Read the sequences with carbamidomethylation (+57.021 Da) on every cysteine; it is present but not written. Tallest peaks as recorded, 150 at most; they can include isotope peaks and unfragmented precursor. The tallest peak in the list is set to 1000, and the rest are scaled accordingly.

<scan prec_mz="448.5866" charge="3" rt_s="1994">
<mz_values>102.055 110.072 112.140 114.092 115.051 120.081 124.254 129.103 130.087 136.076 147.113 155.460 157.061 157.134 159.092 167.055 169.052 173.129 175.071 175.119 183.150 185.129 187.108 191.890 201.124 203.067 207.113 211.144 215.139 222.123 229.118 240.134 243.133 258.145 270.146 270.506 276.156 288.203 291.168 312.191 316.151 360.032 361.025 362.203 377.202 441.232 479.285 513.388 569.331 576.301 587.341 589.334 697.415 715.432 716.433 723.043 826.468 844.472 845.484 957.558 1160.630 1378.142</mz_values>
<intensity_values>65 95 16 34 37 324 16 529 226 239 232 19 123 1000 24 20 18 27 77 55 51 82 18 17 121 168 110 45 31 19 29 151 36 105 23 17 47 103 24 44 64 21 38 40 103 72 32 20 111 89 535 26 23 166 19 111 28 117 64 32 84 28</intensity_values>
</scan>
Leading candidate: AISDIEKPLTEK
How sure: near certain
Mods: none
Formula: C59H102N14O21
Precursor mass error: +2.7 ppm
Backbone bonds with an ion: 8 of 11
Precursor neutral mass: 1342.738 Da
Residues whose order the peaks leave open: A1-I2, S3-D4, P8-L9
What each peak is: 157.134 [a2], 587.341 [y5], 129.103 [y1-H2O], 147.113 [y1], 130.087 [y1-NH3], 203.067 [int. SD], 715.432 [y6], 201.124 [int. IS], 844.472 [y7], 569.331 [y5-H2O], 258.145 [y2-H2O], 377.202 [y3], 185.129 [b2], 175.071 [int. SD-CO], 441.232 [int. PLTE], 102.055 [immonium E], 316.151 [int. ISD], 183.150 [int. PL-CO], 276.156 [y2], 211.144 [int. PL], 312.191 [int. PLT], 243.133 [int. IE], 957.558 [y8], 479.285 [y8^2+], 215.139 [int. LT], 229.118 [int. DI], 826.468 [y7-H2O], 173.129 [int. IS-CO], 716.433 [y6 13C]

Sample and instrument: Sample details: organism: Treponema pedis; material: cell pellet. The digestion used trypsin. The instrument in this experiment was Q Exactive.